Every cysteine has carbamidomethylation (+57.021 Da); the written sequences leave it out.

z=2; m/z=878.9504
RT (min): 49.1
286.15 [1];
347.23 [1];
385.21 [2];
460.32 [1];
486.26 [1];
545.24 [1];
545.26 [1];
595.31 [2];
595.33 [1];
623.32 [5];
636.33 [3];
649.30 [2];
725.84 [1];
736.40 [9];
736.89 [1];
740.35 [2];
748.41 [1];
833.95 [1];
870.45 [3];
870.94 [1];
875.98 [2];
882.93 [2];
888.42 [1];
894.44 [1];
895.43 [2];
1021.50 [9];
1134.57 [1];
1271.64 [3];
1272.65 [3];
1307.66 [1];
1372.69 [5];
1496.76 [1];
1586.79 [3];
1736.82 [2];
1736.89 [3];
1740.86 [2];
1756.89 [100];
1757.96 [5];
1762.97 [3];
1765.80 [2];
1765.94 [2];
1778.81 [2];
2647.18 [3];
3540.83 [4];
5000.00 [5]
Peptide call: AVDVTHIGSQCELSLK
Match probability: 90%
Mods: only the fixed ones; Elemental formula: C74H125N21O26S; Calculated monoisotopic mass: 1755.8825 Da; Mass error: +2.1 ppm; Bonds covered: 7 of 15; Measured neutral mass: 1755.886 Da; Order not fixed by the main ion series: A1-V2, D3-V4, G8-E12, S14-K16
Assignments:
m/z 347.23: y3
m/z 385.21: b4
m/z 460.32: y4
m/z 486.26: b5
m/z 623.32: b6
m/z 636.33: y11++
m/z 649.30: b12++
m/z 736.40: b7
m/z 740.35: b14-H2O++
m/z 1021.50: y9
m/z 1134.57: y10
m/z 1271.64: y11
m/z 1272.65: y11 isotope
m/z 1372.69: y12
m/z 1586.79: y14
m/z 1756.89: precursor

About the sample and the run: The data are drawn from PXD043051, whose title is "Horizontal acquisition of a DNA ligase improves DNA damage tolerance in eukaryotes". The biological material was derived from Adineta vaga. The sample: material: whole animal soluble protein extract. The digestion used trypsin. The data come from timsTOF Pro.